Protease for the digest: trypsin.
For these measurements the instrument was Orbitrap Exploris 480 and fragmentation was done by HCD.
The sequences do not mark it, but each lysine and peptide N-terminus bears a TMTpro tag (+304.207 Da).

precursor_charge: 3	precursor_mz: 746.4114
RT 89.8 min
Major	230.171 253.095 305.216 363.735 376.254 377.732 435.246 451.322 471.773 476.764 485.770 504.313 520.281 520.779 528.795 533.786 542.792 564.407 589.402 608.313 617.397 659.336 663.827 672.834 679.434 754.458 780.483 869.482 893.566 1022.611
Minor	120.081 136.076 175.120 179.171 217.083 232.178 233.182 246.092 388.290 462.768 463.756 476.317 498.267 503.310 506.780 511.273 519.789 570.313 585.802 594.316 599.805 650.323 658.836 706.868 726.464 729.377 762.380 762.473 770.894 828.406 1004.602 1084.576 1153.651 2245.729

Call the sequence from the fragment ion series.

For precursor m/z 746.4114 and charge 3+: neutral mass 2236.212 Da.

y series from the C-terminal end, starting value H2O + H+ (19.018):
y1 451.322: +432.304 = K(+304.21)
y2 564.407: +113.085 = L/I
y3 679.434: +115.027 = D
y4 780.483: +101.049 = T
y5 893.566: +113.083 = L/I
y6 1022.611: +129.045 = E
y7 1153.651: +131.040 = M
Difference between MH+ and the last y ion: 1083.57 = an open gap

In the b series, reading runs from the N-terminus and begins at a proton (1.007):
b1 376.254: +375.247 = A with the terminal +304.21
b2 504.313: +128.059 = Q
b3 617.397: +113.084 = L/I
b4 754.458: +137.061 = H
b5 869.482: +115.024 = D
b7 1084.576: +215.094 = a gap that could be N + T, or Q + S

From these steps alone: AQLHD[215.094 Da]MELTDLK. Leu and Ile weigh the same, so both are written L.

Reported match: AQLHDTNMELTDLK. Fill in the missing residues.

215.094 Da is TN, whose residues add up to 215.091.
The peptide's calculated mass is 2236.202 Da.

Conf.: confident
Fragment matches: {"internal DT": 217.083, "internal NM": 246.092, "internal HD": 253.095, "tag ion": 305.216, "b1": 376.254, "b4²⁺": 377.732, "b5²⁺": 435.246, "y1": 451.322, "a2": 476.317, "b6-H2O²⁺": 476.764, "b6²⁺": 485.770, "b2": 504.313, "b7-H2O²⁺": 533.786, "b7²⁺": 542.792, "y2": 564.407, "a3": 589.402, "b8-NH3²⁺": 599.805, "b8²⁺": 608.313, "b3": 617.397, "b9-H2O²⁺": 663.827, "b9²⁺": 672.834, "y3": 679.434, "a4": 726.464, "b10²⁺": 729.377, "b4": 754.458, "y4-H2O": 762.473, "b11-H2O²⁺": 770.894, "y4": 780.483, "b12-H2O²⁺": 828.406, "b5": 869.482, "y5": 893.566, "y6-H2O": 1004.602, "y6": 1022.611, "b7": 1084.576, "y7": 1153.651}